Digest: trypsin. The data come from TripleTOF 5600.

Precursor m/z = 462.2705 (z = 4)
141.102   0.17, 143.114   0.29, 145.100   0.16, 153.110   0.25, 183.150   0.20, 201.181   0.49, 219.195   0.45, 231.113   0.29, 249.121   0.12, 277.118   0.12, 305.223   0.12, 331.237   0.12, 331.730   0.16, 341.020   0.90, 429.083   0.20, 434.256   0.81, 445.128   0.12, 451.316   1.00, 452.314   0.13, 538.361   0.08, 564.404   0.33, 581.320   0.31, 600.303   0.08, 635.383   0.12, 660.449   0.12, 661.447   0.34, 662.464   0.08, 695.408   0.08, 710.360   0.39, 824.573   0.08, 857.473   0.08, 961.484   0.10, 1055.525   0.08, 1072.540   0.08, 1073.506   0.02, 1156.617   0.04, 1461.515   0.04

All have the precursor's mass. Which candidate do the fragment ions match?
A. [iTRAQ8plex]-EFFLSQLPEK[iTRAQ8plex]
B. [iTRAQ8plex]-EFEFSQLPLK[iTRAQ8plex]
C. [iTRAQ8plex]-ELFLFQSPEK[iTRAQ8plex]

The answer is B, [iTRAQ8plex]-EFEFSQLPLK[iTRAQ8plex].

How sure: 0.99
Peaks accounted for:
- 451.32: y1
- 564.40: y2
- 661.45: y3
- 331.24: y3++
- 434.26: b1
- 581.32: b2
- 710.36: b3
- 1072.54: b6